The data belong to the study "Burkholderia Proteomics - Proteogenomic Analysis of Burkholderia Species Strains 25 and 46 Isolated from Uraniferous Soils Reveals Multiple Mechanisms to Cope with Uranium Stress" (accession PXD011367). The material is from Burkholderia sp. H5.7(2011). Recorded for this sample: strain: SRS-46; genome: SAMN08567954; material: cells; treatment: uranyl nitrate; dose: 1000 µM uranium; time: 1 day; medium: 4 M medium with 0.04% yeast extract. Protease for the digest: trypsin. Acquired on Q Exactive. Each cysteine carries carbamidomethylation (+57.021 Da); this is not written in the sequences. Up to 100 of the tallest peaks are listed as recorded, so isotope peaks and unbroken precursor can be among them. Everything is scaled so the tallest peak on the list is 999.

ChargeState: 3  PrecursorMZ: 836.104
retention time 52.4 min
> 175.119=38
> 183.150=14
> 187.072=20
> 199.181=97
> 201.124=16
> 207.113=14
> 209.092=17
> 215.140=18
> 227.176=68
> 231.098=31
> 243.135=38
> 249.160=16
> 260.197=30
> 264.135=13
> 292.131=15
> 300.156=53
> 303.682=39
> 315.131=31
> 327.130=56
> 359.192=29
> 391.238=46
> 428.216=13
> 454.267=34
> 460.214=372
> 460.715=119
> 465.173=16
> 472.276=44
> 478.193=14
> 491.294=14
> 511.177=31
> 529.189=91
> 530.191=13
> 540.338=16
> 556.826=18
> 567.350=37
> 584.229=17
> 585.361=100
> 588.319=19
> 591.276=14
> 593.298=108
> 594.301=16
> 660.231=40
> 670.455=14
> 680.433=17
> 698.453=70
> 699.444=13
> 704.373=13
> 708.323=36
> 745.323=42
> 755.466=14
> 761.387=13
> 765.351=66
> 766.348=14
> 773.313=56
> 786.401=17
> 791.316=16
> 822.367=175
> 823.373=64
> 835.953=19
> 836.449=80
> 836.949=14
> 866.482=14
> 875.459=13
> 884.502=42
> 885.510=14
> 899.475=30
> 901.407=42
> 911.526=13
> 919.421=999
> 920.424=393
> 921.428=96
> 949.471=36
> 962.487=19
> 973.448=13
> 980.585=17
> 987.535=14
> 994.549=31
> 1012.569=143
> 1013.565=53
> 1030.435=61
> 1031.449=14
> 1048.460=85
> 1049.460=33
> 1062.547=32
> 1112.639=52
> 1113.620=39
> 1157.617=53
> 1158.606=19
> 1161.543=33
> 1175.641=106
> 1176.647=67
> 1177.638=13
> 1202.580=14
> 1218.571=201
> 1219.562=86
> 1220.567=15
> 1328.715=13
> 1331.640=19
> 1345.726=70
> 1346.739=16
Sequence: ILTSGLLGEQYVGLEPGGDSEMLK
ID confidence: 0.90
Formula: C110H180N26O38S; Theoretical neutral mass: 2505.2673 Da
Annotation:
* 199.181 = a2
* 227.176 = b2
* 260.197 = y2
* 300.156 = int LGE
* 315.131 = int GEQ
* 327.130 = int PGGD
* 359.192 = int LTSG
* 391.238 = y3
* 428.216 = int LGEQ
* 454.267 = b5-H2O
* 472.276 = b5
* 478.193 = int GEQY
* 567.350 = b6-H2O
* 585.361 = b6
* 670.455 = a7
* 680.433 = b7-H2O
* 698.453 = b7
* 755.466 = b8
* 884.502 = b9
* 885.510 = b9 13C
* 994.549 = b10-H2O
* 1012.569 = b10
* 1013.565 = b10 13C
* 1157.617 = b11-H2O
* 1175.641 = b11
* 1176.647 = b11 13C
* 1331.640 = y13